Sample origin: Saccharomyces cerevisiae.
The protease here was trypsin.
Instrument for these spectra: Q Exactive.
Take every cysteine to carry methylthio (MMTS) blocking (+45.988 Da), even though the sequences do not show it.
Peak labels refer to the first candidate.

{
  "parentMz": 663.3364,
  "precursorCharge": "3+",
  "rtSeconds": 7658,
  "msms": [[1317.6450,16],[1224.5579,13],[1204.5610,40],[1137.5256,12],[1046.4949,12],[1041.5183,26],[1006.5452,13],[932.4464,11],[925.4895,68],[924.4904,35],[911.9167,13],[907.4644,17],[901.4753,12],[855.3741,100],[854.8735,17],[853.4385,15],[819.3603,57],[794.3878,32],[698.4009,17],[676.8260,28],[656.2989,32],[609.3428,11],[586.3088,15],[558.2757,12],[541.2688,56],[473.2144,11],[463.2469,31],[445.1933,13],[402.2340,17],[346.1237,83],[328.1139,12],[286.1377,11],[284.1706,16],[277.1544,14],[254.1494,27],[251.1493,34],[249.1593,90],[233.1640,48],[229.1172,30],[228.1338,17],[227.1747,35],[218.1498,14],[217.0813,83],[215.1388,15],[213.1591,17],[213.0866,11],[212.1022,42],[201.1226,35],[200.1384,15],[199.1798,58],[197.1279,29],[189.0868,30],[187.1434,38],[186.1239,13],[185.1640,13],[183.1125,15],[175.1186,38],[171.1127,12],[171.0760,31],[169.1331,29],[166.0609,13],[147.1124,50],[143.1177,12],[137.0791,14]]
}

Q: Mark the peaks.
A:
147.1124,y1 +K
284.1706,y2 +H
541.2688,y5 +GAE
656.2989,y6 +D
819.3603,y7 +Y
932.4464,y8 +L
1046.4949,y9 +N
1204.5610,y11 +GT
1317.6450,y12 +L
217.0813,b2 +TD
346.1237,b3 +E
445.1933,b4 +V
558.2757,b5 +I
328.1139,b3-H2O
189.0868,a2

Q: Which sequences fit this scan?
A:
  TDEVIILGTNLYDGAEHK (confidence 99%)

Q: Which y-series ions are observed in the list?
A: y1, y2, y5, y6, y7, y8, y9, y11 and y12.